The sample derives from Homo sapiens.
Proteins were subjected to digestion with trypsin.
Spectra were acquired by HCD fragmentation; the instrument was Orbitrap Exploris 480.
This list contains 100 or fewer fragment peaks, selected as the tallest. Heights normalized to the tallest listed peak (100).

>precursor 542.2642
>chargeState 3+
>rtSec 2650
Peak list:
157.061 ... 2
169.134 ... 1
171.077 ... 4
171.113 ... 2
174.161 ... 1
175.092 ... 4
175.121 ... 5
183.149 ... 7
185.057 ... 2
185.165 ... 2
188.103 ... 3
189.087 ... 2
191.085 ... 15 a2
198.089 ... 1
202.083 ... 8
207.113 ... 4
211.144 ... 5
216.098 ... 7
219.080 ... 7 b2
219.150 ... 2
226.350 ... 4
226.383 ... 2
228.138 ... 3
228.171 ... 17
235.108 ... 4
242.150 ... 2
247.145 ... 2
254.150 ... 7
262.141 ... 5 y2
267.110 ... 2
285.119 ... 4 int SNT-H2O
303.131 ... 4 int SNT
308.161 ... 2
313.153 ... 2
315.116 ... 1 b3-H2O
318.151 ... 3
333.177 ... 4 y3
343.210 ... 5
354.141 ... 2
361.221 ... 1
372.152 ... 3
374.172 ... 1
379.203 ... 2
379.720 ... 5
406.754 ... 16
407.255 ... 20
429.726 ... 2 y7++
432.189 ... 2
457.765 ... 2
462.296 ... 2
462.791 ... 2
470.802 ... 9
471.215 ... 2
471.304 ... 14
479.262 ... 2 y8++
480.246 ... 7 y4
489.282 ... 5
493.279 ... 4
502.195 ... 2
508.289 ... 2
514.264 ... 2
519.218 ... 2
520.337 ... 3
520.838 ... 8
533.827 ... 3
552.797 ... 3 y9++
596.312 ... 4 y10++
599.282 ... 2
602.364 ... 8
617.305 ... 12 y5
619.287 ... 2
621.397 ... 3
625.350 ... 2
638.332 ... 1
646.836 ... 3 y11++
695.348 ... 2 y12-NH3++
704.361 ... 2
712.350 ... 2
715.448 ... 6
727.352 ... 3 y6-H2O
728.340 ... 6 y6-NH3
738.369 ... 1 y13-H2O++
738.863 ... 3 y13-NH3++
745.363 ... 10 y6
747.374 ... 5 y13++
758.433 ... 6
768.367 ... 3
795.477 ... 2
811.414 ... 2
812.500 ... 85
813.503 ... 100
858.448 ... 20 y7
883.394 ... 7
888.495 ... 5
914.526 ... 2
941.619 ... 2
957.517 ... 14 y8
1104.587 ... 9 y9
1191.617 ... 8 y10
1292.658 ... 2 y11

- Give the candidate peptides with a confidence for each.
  {"MSNTSFVIQHFADK": "99%"}

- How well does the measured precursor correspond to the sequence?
  The calculated m/z equals 542.2645; accordingly, the error equals -0.5 ppm.